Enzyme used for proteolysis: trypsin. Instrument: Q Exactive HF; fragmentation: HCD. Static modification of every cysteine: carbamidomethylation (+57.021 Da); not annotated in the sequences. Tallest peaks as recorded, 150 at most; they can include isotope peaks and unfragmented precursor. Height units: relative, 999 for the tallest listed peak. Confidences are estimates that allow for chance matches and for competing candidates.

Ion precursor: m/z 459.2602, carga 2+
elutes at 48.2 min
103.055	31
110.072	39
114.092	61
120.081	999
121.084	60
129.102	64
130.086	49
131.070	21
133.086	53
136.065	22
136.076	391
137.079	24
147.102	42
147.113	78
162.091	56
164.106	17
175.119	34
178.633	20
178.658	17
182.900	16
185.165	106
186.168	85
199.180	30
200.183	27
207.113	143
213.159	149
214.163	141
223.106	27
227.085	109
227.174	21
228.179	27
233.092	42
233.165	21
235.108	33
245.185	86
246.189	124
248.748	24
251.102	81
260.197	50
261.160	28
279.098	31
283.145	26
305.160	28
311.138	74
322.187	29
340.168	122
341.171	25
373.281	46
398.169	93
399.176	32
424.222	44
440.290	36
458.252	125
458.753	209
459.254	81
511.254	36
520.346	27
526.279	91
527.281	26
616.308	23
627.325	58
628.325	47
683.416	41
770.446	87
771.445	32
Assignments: 120.08 (immonium F); 136.08 (immonium Y); 207.11 (a(2)+); 398.17 (b(3)+); 770.45 (y(6)+); 251.10 (SY internal); 147.11 (y(1)+); 311.14 (YF internal); 129.10 (y(1)-H2O+); 121.08 (immonium F isotope); 260.20 (y(2)+); 130.09 (y(1)-NH3+); 373.28 (y(3)+); 424.22 (YFL internal); 233.09 (SY-H2O internal); 683.42 (y(5)+); 511.25 (SYFL internal); 235.11 (b(2)+); 399.18 (b(3)+ isotope); 771.45 (y(6)+ isotope); 199.18 (LI-CO internal); 261.16 (FL internal); 520.35 (y(4)+); 223.11 (SY-CO internal); 283.15 (YF-CO internal); 137.08 (immonium Y isotope); 233.17 (FL-CO internal); 227.17 (LI internal)
Top hit: FSYFLIK, high, 99%
PTMs: none | Error: +0.0 ppm | Matched intensity: 54% | Bonds covered: 6 of 6 | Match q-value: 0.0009 | Precursor neutral mass: 916.506 Da | Residues whose order the peaks leave open: none